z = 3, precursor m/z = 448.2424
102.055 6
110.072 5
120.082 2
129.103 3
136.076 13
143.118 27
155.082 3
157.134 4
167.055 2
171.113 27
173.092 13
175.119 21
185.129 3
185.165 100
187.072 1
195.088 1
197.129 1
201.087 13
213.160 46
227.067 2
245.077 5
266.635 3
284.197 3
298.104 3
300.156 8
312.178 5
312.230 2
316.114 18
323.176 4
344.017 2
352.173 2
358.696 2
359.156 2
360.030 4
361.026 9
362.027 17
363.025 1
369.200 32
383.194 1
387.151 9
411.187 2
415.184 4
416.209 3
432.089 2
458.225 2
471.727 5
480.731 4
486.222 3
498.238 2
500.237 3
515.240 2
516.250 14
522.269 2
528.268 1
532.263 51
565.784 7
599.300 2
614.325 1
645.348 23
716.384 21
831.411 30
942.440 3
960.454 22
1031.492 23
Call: VLVAEDALYGHR
Assignment confidence: 99%
Elemental formula: C60H95N17O18 | Explained intensity: 90% | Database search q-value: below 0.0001 | Taxon: Paracoccus denitrificans | Neutral mass: 1341.705 Da | Residues whose order the peaks leave open: V1-L2
Assigned peaks:
  102.06 imm(E)
  110.07 imm(H)
  136.08 imm(Y)
  143.12 int(VA-28)
  157.13 int(AL-28)
  171.11 int(VA)
  173.09 int(AE-28)
  175.12 y1
  185.13 int(AL)
  185.17 a2
  187.07 int(DA)
  195.09 int(GH)
  201.09 int(AE)
  213.16 b2
  227.07 int(ED-18)
  245.08 int(ED)
  266.64 y4^2+
  284.20 int(LVA)
  298.10 int(AED-18)
  300.16 int(VAE)
  312.18 y2
  312.23 b3
  316.11 int(AED)
  323.18 y5^2+
  352.17 y3-17
  358.70 y6^2+
  369.20 y3
  387.15 int(AEDA)
  415.18 int(VAED)
  416.21 y7^2+
  471.73 y8-18^2+
  480.73 y8^2+
  515.24 y4-17
  516.25 y9^2+
  532.26 y4
  565.78 y10^2+
  645.35 y5
  716.38 y6
  831.41 y7
  942.44 y8-18
  960.45 y8
  1031.49 y9

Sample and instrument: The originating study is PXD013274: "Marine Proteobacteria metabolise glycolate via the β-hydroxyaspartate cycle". Sample origin: Paracoccus denitrificans PD1222. Conditions of this sample: strain: PD1222; material: cells; time: mid-exponential phase; extract: SDS lysate, tryptic peptides (SP3). For digestion, trypsin was used. Instrument used: Q Exactive.